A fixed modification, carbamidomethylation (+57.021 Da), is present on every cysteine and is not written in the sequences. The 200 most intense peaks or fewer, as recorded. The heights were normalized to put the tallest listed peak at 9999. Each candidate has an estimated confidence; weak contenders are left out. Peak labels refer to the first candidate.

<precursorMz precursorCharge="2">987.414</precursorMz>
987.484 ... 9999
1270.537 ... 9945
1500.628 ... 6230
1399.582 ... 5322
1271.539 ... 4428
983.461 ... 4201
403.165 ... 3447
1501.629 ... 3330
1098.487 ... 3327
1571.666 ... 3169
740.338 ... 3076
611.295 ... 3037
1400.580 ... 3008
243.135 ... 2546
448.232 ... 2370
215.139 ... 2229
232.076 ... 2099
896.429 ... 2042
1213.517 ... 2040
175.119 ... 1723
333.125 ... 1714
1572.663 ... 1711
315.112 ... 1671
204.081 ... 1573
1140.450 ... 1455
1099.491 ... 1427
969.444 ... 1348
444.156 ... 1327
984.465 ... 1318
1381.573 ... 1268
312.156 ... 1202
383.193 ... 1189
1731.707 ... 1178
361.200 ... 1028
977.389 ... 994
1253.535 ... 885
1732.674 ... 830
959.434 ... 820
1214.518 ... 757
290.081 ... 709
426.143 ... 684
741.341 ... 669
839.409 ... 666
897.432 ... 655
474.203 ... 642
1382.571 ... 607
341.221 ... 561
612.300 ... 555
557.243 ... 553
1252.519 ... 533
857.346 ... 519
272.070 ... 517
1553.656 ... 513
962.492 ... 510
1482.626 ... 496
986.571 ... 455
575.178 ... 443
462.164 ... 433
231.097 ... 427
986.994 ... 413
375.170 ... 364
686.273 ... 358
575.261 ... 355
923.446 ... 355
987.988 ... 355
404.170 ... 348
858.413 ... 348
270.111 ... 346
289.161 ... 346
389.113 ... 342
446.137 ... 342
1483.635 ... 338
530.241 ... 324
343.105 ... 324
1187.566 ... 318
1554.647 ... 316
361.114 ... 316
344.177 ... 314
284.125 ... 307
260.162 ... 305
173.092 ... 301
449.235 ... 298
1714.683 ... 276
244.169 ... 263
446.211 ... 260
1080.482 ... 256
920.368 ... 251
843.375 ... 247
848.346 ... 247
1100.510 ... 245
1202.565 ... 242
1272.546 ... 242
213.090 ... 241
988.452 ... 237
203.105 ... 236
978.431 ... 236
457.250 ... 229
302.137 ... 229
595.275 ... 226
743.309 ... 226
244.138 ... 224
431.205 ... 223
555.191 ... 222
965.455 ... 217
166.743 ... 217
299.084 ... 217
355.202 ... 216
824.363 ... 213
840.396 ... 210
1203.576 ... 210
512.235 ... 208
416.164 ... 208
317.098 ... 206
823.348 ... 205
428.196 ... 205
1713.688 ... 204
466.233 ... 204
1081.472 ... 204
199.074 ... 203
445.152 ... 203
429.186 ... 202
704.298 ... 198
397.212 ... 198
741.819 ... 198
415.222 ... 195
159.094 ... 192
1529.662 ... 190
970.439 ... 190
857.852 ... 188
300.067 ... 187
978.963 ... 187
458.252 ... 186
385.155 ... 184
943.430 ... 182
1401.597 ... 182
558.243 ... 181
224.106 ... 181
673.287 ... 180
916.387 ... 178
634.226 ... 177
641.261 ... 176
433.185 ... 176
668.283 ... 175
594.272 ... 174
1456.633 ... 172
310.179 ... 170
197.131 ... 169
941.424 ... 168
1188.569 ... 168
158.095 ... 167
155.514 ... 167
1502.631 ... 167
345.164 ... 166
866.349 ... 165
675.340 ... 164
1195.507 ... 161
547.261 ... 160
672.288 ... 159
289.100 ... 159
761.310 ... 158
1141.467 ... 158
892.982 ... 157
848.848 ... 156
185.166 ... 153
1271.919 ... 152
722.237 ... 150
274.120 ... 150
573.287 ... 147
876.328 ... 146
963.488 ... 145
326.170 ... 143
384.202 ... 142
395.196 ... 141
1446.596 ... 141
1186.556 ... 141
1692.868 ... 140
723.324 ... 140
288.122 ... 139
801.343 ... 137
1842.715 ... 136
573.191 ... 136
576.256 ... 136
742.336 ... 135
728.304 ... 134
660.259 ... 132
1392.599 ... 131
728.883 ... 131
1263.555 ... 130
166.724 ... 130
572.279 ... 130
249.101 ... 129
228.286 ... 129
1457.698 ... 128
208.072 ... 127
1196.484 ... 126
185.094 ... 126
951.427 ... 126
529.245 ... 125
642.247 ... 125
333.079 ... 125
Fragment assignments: 158.095: y1-NH3 | 159.094: imm(W) | 173.092: internal AT | 175.119: y1 | 203.105: internal TE-CO | 204.081: internal CA-CO | 215.139: a2 | 231.097: internal TE | 232.076: internal CA | 243.135: b2 | 244.138: b2 iso1 | 270.111: internal TEG-H2O | 272.070: internal EC-H2O | 274.120: internal SW | 284.125: internal ATE-H2O | 288.122: internal TEG | 290.081: internal EC | 302.137: internal ATE | 315.112: internal CAT-H2O | 333.125: internal CAT | 344.177: y2-NH3 | 361.200: y2 | 375.170: a3 | 385.155: b3-H2O | 403.165: b3 | 404.170: b3 iso1 | 431.205: y3-NH3 | 446.211: a4 | 448.232: y3 | 449.235: y3 iso1 | 462.164: internal ECAT | 474.203: b4 | 557.243: b5-H2O | 558.243: b5-H2O iso1 | 594.272: y4-NH3 | 611.295: y4 | 612.300: y4 iso1 | 704.298: b6 | 740.338: y5 | 741.341: y5 iso1 | 741.819: y13-H2O^2+ | 743.309: b7-H2O | 761.310: b7 | 839.409: y6 | 857.346: y15-H2O^2+ | 857.852: y15-H2O^2+ iso1 | 866.349: y15^2+ | 896.429: y7 | 897.432: y7 iso1 | 965.455: y8-H2O | 983.461: y8 | 984.465: y8 iso1 | 1080.482: y9-H2O | 1081.472: y9-NH3 | 1098.487: y9 | 1099.491: y9 iso1 | 1195.507: y10-H2O | 1196.484: y10-NH3 | 1213.517: y10 | 1214.518: y10 iso1 | 1252.519: y11-H2O | 1270.537: y11 | 1271.539: y11 iso1 | 1272.546: y11 iso2 | 1381.573: y12-H2O | 1382.571: y12-H2O iso1 | 1399.582: y12 | 1400.580: y12 iso1 | 1482.626: y13-H2O | 1483.635: y13-H2O iso1 | 1500.628: y13 | 1501.629: y13 iso1 | 1502.631: y13 iso2 | 1553.656: y14-H2O | 1554.647: y14-H2O iso1 | 1571.666: y14 | 1572.663: y14 iso1 | 1713.688: y15-H2O | 1714.683: y15-NH3 | 1731.707: y15 | 1842.715: y16-H2O
Best hit: LECATEGDDSGVEYSWR
Confidence in the match: confident, 99%
Modified residues: only the fixed ones; Calculated monoisotopic mass: 1972.8109 Da; Cleavages seen: 15 of 16; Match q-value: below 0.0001; Precursor neutral mass: 1972.813 Da; Stretches of unproven order: L1-E2

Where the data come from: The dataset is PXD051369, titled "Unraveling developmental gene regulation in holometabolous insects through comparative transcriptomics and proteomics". organism=Bombyx mori. Experimental condition: material: whole animal; time: pupa, day 3 post-pupation; stage: pupa. The digest was prepared with trypsin. Precursors were fragmented using HCD; instrument: Orbitrap Exploris 480.